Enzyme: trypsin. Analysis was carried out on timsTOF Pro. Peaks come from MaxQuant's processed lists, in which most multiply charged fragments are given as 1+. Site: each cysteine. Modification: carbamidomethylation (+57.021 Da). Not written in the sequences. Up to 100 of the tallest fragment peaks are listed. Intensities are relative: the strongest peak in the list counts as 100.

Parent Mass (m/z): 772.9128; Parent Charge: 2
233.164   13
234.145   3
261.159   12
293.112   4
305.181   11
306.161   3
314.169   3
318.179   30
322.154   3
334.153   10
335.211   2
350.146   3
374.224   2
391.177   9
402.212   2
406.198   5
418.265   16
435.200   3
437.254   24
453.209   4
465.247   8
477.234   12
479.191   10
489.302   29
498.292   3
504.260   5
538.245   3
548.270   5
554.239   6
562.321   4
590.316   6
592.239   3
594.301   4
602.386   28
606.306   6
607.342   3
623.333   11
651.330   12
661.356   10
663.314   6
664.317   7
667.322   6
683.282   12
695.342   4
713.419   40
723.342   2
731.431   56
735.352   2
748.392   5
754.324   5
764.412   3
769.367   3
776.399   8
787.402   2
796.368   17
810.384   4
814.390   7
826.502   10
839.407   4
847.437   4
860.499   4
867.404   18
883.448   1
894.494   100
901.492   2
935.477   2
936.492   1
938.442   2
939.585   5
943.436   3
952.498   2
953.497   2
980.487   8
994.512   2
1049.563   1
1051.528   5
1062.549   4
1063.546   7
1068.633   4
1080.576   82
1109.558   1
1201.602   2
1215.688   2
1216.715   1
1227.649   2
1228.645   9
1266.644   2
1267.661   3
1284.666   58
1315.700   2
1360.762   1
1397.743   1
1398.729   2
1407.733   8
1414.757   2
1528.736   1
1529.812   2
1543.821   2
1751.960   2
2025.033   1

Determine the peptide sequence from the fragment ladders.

The uncharged mass of the precursor at m/z 772.9128 (2+) is 1543.811 Da.

Beginning at water plus a proton (19.018), read the y ions from the C-terminus:
y2 234.145: +215.127 = possibly K + S
y3 305.181: +71.036 = A
y4 418.265: +113.084 = L/I
y5 489.302: +71.037 = A
y6 602.386: +113.084 = L/I
y7 731.431: +129.045 = E
y8 894.494: +163.063 = Y
y9 1080.576: +186.082 = W
y10 1227.649: +147.073 = F
y11 1284.666: +57.017 = G
y12 1397.743: +113.077 = L/I
Between the last y ion and the whole peptide (MH+): 147.08 = F

Reading the b ions from the N-terminus, with a proton (1.007) as the start:
b2 261.159: +260.152 = possibly F + L/I
b3 318.179: +57.020 = G
b4 465.247: +147.068 = F
b5 651.330: +186.083 = W
b6 814.390: +163.060 = Y
b7 943.436: +129.046 = E

These steps get as far as FLGFWYELALA[215.127 Da], leaving the gaps open. L is written for L/I.

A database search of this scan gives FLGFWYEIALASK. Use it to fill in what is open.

215.127 Da is SK, whose residues add up to 215.127.
The whole peptide comes to 1543.808 Da, against 1543.811 measured.

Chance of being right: 0.99
Assigned peaks:
ion	m/z
y8+	894.494
y9+	1080.576
y11+	1284.666
y7+	731.431
y7-H2O+	713.419
b3+	318.179
y5+	489.302
y6+	602.386
a4+	437.254
y4+	418.265
a2+	233.164
b2+	261.159
b5+	651.330
int YEIA	477.234
a5+	623.333
y3+	305.181
int WYE	479.191
int FW	334.153
int GFW	391.177
b4+	465.247
b6+	814.390
y9-NH3+	1063.546
int GFWY	554.239
int YEI	406.198
int LGFW	504.260
y9-H2O+	1062.549
int YE	293.112
y2+	234.145
int EIA	314.169
int FW-CO	306.161
b7+	943.436
y10+	1227.649
y11-H2O+	1266.644
y12+	1397.743
b9-H2O+	1109.558